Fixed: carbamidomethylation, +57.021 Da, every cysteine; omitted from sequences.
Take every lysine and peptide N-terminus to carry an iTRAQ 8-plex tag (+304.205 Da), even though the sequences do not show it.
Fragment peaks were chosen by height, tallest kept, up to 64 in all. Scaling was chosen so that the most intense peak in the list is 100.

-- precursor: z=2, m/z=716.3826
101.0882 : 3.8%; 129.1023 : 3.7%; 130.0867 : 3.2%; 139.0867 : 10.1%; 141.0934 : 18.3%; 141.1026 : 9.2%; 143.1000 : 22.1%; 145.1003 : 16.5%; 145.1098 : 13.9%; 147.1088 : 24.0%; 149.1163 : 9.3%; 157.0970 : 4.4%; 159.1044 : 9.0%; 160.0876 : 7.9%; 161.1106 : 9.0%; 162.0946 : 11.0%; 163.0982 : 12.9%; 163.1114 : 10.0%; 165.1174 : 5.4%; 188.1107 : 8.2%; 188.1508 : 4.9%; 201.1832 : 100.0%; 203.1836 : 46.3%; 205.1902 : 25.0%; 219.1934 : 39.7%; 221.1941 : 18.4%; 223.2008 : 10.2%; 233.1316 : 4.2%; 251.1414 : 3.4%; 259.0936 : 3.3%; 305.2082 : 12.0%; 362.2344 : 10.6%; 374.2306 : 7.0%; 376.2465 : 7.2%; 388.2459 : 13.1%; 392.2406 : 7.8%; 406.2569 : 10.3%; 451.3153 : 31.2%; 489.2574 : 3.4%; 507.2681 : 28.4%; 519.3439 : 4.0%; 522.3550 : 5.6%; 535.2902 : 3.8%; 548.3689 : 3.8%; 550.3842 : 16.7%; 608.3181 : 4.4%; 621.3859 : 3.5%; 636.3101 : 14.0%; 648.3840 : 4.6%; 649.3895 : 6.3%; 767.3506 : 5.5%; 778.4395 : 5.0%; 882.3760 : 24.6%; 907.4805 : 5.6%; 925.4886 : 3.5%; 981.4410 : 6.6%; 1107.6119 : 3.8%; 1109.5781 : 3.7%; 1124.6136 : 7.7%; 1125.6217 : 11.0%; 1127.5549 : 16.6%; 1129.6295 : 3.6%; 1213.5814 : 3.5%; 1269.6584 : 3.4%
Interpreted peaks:
| m/z | ion |
|---|---|
| 451.3153 | y1 |
| 550.3842 | y2 |
| 925.4886 | y5 |
| 392.2406 | b1 |
| 507.2681 | b2 |
| 636.3101 | b3 |
| 767.3506 | b4 |
| 882.3760 | b5 |
| 981.4410 | b6 |
| 648.3840 | y3-NH3 |
| 778.4395 | y4-H2O |
| 907.4805 | y5-H2O |
| 489.2574 | b2-H2O |
| 608.3181 | a3 |
| 305.2082 | whole tag |
Ranked matches:
1. SDEMN[Deamidated]VK [99%]
PTMs: deamidation on N5
Chemical formula: C46[13C]14H102N14[15N]2O21S
Calculated monoisotopic mass: 1430.7537 Da
Error: -2.1 ppm
Intensity explained: 23%
Cleavages seen: 6 of 6
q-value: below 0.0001
Observed mass: 1430.751 Da
Residues whose order the peaks leave open: none

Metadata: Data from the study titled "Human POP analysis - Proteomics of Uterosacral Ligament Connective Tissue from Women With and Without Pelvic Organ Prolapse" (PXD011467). The biological source of the sample is Homo sapiens. Conditions of this sample: material: uterosacral ligament connective tissue. Digest: trypsin. The experiment used Q Exactive as its mass spectrometer.